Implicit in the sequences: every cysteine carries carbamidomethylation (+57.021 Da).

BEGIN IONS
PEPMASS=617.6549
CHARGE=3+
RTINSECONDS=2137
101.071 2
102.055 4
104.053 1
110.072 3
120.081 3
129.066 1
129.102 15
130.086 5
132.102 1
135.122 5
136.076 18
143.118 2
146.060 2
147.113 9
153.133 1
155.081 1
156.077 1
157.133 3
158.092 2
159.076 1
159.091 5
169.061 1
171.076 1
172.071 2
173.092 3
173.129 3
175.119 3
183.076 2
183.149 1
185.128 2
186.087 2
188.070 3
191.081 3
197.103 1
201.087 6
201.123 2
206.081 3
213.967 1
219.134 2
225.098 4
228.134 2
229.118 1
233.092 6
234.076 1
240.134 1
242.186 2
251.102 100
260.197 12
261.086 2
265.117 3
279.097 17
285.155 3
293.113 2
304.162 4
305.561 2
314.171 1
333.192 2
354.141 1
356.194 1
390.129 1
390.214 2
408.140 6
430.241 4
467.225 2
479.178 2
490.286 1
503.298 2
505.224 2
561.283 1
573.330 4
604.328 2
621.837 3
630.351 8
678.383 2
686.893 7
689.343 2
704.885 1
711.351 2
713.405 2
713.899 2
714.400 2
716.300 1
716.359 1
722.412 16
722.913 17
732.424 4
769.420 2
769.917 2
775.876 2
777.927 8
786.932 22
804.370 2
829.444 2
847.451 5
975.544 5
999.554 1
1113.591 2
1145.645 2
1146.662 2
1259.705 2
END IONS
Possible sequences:
  DYEALNGLKDKNTELK (99%)
Elemental formula: C80H131N21O29 | Precursor mass error: +0.4 ppm | Share of listed intensity explained: 74% | Bond coverage: 12 of 15 | Protein match: Chitinase-like protein 3 (Chil3, O35744) | Position in protein: 76-91 | Observed mass: 1849.943 Da
What each peak is: 102.055 = Imm-E | 129.102 = y1-H2O | 130.086 = y1-NH3 | 136.076 = Imm-Y | 147.113 = y1 | 157.133 = int. AL-CO | 172.071 = int. NG | 173.092 = int. EA-CO | 183.076 = int. EA-H2O | 185.128 = int. AL | 201.087 = int. EA | 228.134 = int. LN | 242.186 = y2-H2O | 251.102 = a2 | 260.197 = y2 | 261.086 = b2-H2O | 265.117 = int. YE-CO | 279.097 = b2 | 285.155 = int. LNG | 293.113 = int. YE | 314.171 = int. EAL | 356.194 = int. ALNG | 390.129 = b3-H2O | 408.140 = b3 | 479.178 = b4 | 490.286 = y4 | 573.330 = y10(2+) | 604.328 = y5 | 621.837 = y11-NH3(2+) | 630.351 = y11(2+) | 678.383 = y12-NH3(2+) | 686.893 = y12(2+) | 713.405 = y13-H2O(2+) | 713.899 = y13-NH3(2+) | 714.400 = y13-NH3(2+)+i | 722.412 = y13(2+) | 722.913 = y13(2+)+i | 732.424 = y6 | 777.927 = y14-H2O(2+) | 786.932 = y14(2+) | 829.444 = y7-H2O | 847.451 = y7 | 975.544 = y8 | 1145.645 = y10 | 1259.705 = y11

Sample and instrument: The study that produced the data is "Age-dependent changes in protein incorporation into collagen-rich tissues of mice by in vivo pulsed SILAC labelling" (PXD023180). This one is from Mus musculus. The protease used was trypsin. Precursor fragmentation: HCD.